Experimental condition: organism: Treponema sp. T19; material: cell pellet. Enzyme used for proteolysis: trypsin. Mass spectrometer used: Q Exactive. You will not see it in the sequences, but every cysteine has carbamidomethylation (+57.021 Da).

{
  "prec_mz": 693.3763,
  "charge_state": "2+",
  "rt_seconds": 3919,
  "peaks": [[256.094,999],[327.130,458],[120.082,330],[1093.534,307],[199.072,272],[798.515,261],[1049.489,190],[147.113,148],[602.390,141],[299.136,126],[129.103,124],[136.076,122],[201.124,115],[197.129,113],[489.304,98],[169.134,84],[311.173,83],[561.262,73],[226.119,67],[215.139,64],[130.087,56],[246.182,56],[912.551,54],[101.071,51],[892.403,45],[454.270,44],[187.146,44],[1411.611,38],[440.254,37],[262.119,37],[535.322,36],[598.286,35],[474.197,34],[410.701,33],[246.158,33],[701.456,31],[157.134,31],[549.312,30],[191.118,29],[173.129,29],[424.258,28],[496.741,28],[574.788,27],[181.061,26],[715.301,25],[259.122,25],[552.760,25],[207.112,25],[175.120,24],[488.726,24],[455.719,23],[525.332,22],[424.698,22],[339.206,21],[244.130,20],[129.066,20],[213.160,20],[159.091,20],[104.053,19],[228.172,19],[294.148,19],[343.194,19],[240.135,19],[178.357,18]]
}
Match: TN(-nh3)GAFNPVIGSVVK
Confidence: likely, 75%
Other contenders: none found
Labelled peaks:
- 101.071: internal GA-CO
- 120.082: imm F
- 129.066: internal GA
- 129.103: y_1-H2O
- 130.087: y_1-NH3
- 147.113: y_1
- 169.134: internal PV-CO
- 181.061: b_2-H2O
- 197.129: internal PV
- 199.072: b_2
- 213.160: internal VI
- 226.119: internal GSV-H2O
- 228.172: y_2-H2O
- 244.130: internal GSV
- 246.182: y_2
- 256.094: b_3
- 262.119: internal FN
- 299.136: a_4
- 311.173: internal NPV
- 327.130: b_4
- 424.258: internal NPVI
- 454.270: internal PVIGS
- 474.197: b_5
- 489.304: y_5
- 602.390: y_6
- 701.456: y_7
- 798.515: y_8
- 912.551: y_9